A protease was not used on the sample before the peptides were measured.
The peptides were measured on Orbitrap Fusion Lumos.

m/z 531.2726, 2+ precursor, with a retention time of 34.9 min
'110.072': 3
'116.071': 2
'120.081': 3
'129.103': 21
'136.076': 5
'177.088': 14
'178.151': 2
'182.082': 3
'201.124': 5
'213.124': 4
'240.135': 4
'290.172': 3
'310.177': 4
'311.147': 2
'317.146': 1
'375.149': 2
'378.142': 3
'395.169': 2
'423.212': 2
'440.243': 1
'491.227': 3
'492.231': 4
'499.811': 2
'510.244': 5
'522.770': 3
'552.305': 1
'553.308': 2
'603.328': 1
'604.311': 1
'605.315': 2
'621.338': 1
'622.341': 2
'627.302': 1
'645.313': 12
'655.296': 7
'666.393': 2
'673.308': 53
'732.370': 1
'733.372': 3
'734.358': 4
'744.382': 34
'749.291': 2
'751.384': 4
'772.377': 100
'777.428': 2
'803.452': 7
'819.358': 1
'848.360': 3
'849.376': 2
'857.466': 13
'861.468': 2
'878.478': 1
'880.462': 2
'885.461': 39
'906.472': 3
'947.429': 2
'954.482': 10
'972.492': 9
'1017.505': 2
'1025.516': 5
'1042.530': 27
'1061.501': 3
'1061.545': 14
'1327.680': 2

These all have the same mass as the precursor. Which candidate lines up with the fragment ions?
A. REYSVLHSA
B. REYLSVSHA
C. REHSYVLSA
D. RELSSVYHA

Answer: C

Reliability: almost certain, 99%
Assigned peaks:
177.09	y2
290.17	y3
552.31	y5
423.21	b3
510.24	b4
673.31	b5
772.38	b6
885.46	b7
972.49	b8
492.23	b4-H2O
655.30	b5-H2O
954.48	b8-H2O
645.31	a5
744.38	a6
857.47	a7
1061.55	precursor
201.12	int LS
110.07	imm. H
136.08	imm. Y